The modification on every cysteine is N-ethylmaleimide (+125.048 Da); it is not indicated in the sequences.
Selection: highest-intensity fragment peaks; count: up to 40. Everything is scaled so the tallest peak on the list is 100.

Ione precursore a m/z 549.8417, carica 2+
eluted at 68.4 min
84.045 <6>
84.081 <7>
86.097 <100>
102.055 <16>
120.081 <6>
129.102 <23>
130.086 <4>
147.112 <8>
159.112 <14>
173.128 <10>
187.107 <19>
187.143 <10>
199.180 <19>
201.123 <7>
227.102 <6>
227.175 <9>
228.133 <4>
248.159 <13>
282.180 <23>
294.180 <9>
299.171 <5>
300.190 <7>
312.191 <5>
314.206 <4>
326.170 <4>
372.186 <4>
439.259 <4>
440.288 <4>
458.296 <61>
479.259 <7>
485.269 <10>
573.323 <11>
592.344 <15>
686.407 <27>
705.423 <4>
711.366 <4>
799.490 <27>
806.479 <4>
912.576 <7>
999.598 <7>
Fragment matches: 147.112 is y1, 248.159 is y2, 458.296 is y4, 573.323 is y5, 686.407 is y6, 799.490 is y7, 912.576 is y8, 999.598 is y9, 187.107 is b2, 300.190 is b3, 129.102 is y1-H2O, 130.086 is y1-NH3, 440.288 is y4-H2O, 282.180 is b3-H2O, 159.112 is a2, 173.128 is int. SI-CO, 199.180 is int. II-CO, 201.123 is int. SI, 227.175 is int. II, 312.191 is int. PLT, 314.206 is int. SII, 326.170 is int. LDP, 84.081 is imm K-NH3, 86.097 is imm L/I
Top hit: VSIILDPLTK [0.99]
Modifications: none
Formula: C51H91N11O15
Explained intensity: 79%
Bond coverage: 8 of 9
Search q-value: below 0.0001
Observed mass: 1097.669 Da
Order not shown by the fragments: P7-L8
Probably mixed in: LKGADPEETILNAFK, charge 3, m/z 549.30; its peaks: 294.180 is y2, 479.259 is y4, 485.269 is b5, 592.344 is y5, 705.423 is y6, 711.366 is b7, 806.479 is y7

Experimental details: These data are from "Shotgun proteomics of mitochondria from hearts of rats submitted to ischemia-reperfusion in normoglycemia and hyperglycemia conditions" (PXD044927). Sample organism: Rattus norvegicus. The sample: material: cardiac mitochondria; treatment: ex vivo ischemia-reperfusion; medium: hyperglycemic Krebs-Henseleit buffer. Digestion of the proteins employed trypsin. Instrument = Q Exactive HF.